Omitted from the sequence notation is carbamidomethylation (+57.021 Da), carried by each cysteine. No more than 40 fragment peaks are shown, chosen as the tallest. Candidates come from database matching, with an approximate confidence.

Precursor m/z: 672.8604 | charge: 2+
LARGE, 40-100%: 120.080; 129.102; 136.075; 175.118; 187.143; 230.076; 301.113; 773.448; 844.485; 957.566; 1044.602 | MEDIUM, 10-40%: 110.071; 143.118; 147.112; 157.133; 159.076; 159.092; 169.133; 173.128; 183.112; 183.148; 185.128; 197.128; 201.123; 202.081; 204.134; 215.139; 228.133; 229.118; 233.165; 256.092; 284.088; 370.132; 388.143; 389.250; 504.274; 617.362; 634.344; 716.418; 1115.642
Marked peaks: [(175.118, "y1 +R"), (389.250, "y3 +TI"), (504.274, "y4 +D"), (617.362, "y5 +L"), (773.448, "y7 +GV"), (844.485, "y8 +A"), (957.566, "y9 +L"), (1044.602, "y10 +S"), (1115.642, "y11 +A"), (230.076, "b2 +ND"), (301.113, "b3 +A"), (388.143, "b4 +S"), (284.088, "b3-NH3"), (370.132, "b4-H2O"), (202.081, "a2"), (157.133, "internal LA-CO"), (159.076, "internal AS"), (173.128, "internal SL-CO"), (183.112, "internal SL-H2O"), (185.128, "internal LA"), (187.143, "internal TI-CO"), (197.128, "internal TI-H2O"), (201.123, "internal SL"), (215.139, "internal TI"), (228.133, "internal AGV"), (229.118, "internal LD")]
Candidate: NDASLAGVLDTIR
Chance of being right: 99%
Theoretical neutral mass: 1343.7045 Da | Precursor error: +1.3 ppm | Intensity explained: 73% | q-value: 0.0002 | Measured neutral mass: 1343.706 Da | Residues the ladder does not order: N1-D2, G7-V8, T11-I12

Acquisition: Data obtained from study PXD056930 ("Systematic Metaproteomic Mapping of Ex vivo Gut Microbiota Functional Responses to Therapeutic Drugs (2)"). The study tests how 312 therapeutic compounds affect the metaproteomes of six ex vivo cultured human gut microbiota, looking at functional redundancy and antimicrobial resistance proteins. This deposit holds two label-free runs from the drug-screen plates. Proteins were digested with trypsin. Fragmentation was carried out by HCD, with Orbitrap Exploris 480 as the instrument.